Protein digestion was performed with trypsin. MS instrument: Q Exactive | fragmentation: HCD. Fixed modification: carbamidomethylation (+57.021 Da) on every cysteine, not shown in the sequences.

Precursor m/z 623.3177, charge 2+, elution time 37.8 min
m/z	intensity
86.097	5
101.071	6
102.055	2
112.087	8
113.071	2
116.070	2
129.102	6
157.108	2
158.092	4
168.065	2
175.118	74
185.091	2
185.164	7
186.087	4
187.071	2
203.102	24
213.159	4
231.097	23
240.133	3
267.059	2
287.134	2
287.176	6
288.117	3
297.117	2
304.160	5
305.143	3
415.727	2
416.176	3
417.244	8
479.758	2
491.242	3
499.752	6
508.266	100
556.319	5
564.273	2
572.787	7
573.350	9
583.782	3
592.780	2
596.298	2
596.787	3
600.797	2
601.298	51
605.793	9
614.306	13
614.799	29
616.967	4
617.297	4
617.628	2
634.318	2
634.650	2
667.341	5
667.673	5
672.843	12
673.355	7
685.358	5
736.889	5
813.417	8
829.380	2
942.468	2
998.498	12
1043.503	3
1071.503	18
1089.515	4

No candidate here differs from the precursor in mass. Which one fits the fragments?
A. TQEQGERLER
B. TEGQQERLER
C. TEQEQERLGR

Result: B, TEGQQERLER. Matches among the b and y ions: 8 for A, 14 for B and 5 for C.

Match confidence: 0.90
Fragment annotation: y8++ = 508.266, y1 = 175.118, parent-NH3++ = 614.799, a2 = 203.102, b2 = 231.097, b9 = 1071.503, parent-H2O++ = 614.306, y8-NH3 = 998.498, y4 = 573.350, y3 = 417.244, y6-NH3 = 813.417, imm(R-NH3) = 112.087, y9++ = 572.787, y8-NH3++ = 499.752, imm(Q) = 101.071, y5-NH3 = 685.358, y2 = 304.160, y4-NH3 = 556.319, imm(L/I) = 86.097, int GQ = 186.087, y1-NH3 = 158.092, b3 = 288.117, b4 = 416.176, a9 = 1043.503, b7 = 829.380, y2-NH3 = 287.134, imm(E) = 102.055, y1-H2O = 157.108, y9-NH3++ = 564.273, y6++ = 415.727, y7++ = 479.758, b8 = 942.468, int EG = 187.071